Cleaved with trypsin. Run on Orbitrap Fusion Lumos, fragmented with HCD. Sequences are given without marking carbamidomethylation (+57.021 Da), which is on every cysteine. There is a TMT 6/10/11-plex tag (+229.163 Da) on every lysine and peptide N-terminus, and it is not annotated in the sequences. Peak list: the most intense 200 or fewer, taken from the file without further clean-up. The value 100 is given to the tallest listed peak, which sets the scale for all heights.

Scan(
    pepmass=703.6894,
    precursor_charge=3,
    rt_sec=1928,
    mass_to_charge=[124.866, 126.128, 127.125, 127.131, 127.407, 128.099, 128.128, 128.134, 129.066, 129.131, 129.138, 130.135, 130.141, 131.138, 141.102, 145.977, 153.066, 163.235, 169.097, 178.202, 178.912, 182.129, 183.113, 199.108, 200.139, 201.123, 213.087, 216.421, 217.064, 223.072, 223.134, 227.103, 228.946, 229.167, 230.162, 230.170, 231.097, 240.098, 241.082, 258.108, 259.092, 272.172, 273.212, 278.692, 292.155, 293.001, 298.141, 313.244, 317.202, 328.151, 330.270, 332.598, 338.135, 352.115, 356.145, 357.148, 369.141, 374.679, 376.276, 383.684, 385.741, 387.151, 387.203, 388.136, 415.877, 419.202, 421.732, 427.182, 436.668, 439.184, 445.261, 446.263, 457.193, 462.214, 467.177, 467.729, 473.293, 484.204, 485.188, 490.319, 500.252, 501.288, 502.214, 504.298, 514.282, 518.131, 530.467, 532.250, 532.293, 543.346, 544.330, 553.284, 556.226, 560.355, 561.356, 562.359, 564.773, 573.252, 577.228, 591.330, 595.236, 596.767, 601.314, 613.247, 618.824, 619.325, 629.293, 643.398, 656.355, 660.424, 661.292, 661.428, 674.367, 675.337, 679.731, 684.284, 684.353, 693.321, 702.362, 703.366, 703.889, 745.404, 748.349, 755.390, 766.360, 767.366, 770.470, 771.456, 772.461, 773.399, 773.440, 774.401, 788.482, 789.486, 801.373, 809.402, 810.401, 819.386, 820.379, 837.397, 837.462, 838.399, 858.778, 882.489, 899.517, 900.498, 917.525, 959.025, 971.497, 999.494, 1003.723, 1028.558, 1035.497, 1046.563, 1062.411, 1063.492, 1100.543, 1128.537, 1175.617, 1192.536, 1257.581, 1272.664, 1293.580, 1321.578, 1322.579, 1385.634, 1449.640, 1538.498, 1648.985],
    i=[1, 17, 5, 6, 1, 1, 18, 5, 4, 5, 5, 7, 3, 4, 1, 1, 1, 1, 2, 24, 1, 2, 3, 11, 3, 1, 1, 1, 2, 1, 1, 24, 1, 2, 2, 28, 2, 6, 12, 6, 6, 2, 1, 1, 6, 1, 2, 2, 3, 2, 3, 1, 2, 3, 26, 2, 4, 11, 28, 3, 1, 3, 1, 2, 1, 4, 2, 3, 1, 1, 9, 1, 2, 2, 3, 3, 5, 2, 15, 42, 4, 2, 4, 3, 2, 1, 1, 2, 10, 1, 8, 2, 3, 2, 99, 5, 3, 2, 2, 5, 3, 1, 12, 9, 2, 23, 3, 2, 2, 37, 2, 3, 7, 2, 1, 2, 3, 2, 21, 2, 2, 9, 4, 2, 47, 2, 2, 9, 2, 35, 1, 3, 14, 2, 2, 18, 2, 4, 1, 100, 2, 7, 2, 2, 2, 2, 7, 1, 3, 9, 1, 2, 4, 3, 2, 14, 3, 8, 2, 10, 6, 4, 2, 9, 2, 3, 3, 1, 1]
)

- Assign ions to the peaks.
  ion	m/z
tag reporter	126.128
tag reporter	127.125
tag reporter	127.131
tag reporter	128.128
tag reporter	128.134
tag reporter	129.131
tag reporter	129.138
tag reporter	130.135
tag reporter	130.141
tag reporter	131.138
AP-CO internal	141.102
AP internal	169.097
PE-CO internal	199.108
PE internal	227.103
whole tag	230.170
EE-CO internal	231.097
EQ-H2O internal	240.098
EE-H2O internal	241.082
EQ internal	258.108
EE internal	259.092
APE internal	298.141
b(1)	317.202
PEE-H2O internal	338.135
PEE internal	356.145
PEE internal iso1	357.148
EEQ-H2O internal	369.141
y(1)	376.276
EEQ internal	387.151
EEE internal	388.136
APEE internal	427.182
b(2)	445.261
b(2) iso1	446.263
y(2)-NH3	473.293
PEEE internal	485.188
y(2)	490.319
a(3)	504.298
b(3)-H2O	514.282
b(3)	532.293
y(3)-H2O	543.346
y(3)-NH3	544.330
y(3)	561.356
y(3) iso1	562.359
a(4)	591.330
b(4)-H2O	601.314
PEEEQ internal	613.247
b(4)	619.325
y(4)-NH3	643.398
y(4)	660.424
y(4) iso1	661.428
b(5)-CH4SO	702.362
b(5)-CH4SO iso1	703.366
b(5)-H2O	748.349
b(5)	766.360
b(5) iso1	767.366
y(5)-NH3	771.456
y(5)-NH3 iso1	772.461
b(6)-CH4SO	773.399
b(6)-CH4SO iso1	774.401
y(5)	788.482
y(5) iso1	789.486
a(6)	809.402
a(6) iso1	810.401
b(6)-H2O	819.386
b(6)-NH3	820.379
b(6)	837.397
b(6) iso1	838.399
y(6)-H2O	899.517
y(6)-NH3	900.498
y(6)	917.525
b(8)-CH4SO	999.494
y(7)-H2O	1028.558
a(8)	1035.497
y(7)	1046.563
b(8)	1063.492
b(9)-CH4SO	1128.537
y(8)	1175.617
b(9)	1192.536
b(10)-CH4SO	1257.581
y(9)	1272.664
a(10)	1293.580
b(10)	1321.578
b(10) iso1	1322.579
b(11)-CH4SO	1385.634
b(11)	1449.640

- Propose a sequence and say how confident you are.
  SQSSM(ox)APEEEQVANK (99%)

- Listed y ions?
  y1, y2, y3, y4, y5, y6, y7, y8 and y9.

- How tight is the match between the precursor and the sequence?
  With a calculated m/z of 703.6893, the error comes to +0.1 ppm.